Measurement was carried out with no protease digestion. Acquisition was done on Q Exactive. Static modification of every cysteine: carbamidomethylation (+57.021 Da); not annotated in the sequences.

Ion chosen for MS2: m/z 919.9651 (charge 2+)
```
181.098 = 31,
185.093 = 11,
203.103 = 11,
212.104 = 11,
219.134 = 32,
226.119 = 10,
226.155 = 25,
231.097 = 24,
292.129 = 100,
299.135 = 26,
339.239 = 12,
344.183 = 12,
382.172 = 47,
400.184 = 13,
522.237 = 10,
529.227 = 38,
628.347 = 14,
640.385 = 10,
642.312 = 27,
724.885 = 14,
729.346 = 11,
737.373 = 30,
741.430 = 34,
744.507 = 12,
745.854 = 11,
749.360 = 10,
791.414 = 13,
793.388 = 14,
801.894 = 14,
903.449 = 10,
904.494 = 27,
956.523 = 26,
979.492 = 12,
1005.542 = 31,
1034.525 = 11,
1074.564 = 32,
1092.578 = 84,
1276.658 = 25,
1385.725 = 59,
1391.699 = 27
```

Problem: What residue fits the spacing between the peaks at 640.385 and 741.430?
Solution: The two peaks differ by 101.045; this matches threonine (T), residue mass 101.048.

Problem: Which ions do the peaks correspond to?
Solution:
b10+	1092.578
int. PSNTE	529.227
b7+	741.430
y2+	219.134
b10-H2O+	1074.564
b9+	1005.542
b14-H2O++	737.373
b8+	904.494
int. PSNTEL	642.312
int. PSN	299.135
b12+	1276.658
b15-H2O++	801.894
int. PKGPFT	628.347
int. PSNT	400.184
int. TEL	344.183
b3+	339.239
y7-H2O+	729.346
b6+	640.385

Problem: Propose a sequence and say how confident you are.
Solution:
- LPKGPFTYTSPSNTELS (99%)